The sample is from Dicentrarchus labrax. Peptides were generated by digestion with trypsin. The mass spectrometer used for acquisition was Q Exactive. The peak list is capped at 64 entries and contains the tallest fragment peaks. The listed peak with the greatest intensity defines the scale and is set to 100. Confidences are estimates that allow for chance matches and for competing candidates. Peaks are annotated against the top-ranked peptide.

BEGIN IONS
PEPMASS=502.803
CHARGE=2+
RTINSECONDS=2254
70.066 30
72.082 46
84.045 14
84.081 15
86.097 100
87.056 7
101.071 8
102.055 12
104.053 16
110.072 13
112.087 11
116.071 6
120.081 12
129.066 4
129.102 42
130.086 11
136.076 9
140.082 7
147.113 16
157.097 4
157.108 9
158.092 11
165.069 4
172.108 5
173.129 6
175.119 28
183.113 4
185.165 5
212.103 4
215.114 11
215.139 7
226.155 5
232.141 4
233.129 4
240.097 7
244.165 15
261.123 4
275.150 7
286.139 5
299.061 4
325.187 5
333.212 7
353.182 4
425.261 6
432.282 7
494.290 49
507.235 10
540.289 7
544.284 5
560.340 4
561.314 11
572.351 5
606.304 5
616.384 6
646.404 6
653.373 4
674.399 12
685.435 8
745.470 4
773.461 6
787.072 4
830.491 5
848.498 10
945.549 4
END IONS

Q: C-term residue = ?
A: R (arginine).

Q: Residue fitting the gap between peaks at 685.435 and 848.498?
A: Spacing 163.063 -> tyrosine (Y), residue mass 163.063.

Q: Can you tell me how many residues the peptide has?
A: A total of 9 residues.

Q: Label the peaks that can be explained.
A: 175.12 y1 +R | 232.14 y2 +G | 572.35 y6 | 685.44 y7 +L | 848.50 y8 +Y | 561.31 b5 | 674.40 b6 +L | 773.46 b7 +V | 830.49 b8 +G | 157.11 y1-H2O | 158.09 y1-NH3 | 215.11 y2-NH3 | 544.28 b5-NH3 | 646.40 a6 | 745.47 a7 | 494.29 precursor-NH3++ | 101.07 int GA-CO | 129.07 int GA | 129.10 int VG-CO | 157.10 int VG | 72.08 immonium V | 86.10 immonium L/I | 112.09 immonium R-NH3 | 136.08 immonium Y

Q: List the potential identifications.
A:
* RYLGALVGR | very high

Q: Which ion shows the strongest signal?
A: m/z 86.097, ion immonium L/I, the immonium ion of leucine or isoleucine.

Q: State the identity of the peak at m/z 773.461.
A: It is b7 at m/z 773.461: the first 7 residues (RYLGALV), charge 1+.